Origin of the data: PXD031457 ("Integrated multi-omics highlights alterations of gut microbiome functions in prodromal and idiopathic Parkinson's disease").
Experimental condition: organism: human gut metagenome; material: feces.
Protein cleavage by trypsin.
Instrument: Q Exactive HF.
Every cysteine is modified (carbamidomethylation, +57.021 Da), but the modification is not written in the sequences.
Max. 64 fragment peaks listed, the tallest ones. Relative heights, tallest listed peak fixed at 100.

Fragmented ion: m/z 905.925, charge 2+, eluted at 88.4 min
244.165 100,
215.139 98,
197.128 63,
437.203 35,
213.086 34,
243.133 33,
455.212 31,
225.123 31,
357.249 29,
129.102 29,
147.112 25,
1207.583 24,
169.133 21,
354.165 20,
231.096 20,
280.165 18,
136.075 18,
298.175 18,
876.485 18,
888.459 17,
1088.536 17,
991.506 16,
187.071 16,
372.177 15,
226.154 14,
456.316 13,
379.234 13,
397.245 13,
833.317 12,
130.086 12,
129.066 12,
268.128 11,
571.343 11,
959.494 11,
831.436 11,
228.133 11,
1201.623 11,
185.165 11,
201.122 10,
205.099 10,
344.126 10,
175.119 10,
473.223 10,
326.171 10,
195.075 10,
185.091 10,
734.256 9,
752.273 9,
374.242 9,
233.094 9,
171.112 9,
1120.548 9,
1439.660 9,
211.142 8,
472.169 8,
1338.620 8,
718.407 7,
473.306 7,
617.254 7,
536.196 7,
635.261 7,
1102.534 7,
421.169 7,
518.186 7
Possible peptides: {"Q[Deamidated]IETMSEDGTFDVLPK": "99%"}
Calculated monoisotopic mass: 1809.8342 Da; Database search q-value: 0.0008; Neutral mass: 1809.835 Da; Order not fixed by the main ion series: Q1-I2, G9-T10
Fragment matches:
y(1)-H2O: 129.102
y(1)-NH3: 130.086
y(1): 147.112
int. TM-CO: 205.099
int. LP: 211.142
int. ET-H2O: 213.086
a(2): 215.139
b(2)-H2O: 225.123
y(2)-H2O: 226.154
int. ET: 231.096
int. TM: 233.094
b(2): 243.133
y(2): 244.165
b(3)-H2O: 354.165
y(3): 357.249
b(3): 372.177
int. DGTF: 421.169
b(4)-H2O: 455.212
y(4): 456.316
b(4): 473.223
y(5): 571.343
y(6): 718.407
y(8): 876.485
y(9): 991.506
y(10)-H2O: 1102.534
y(10): 1120.548
y(11): 1207.583
y(12): 1338.620
y(13): 1439.660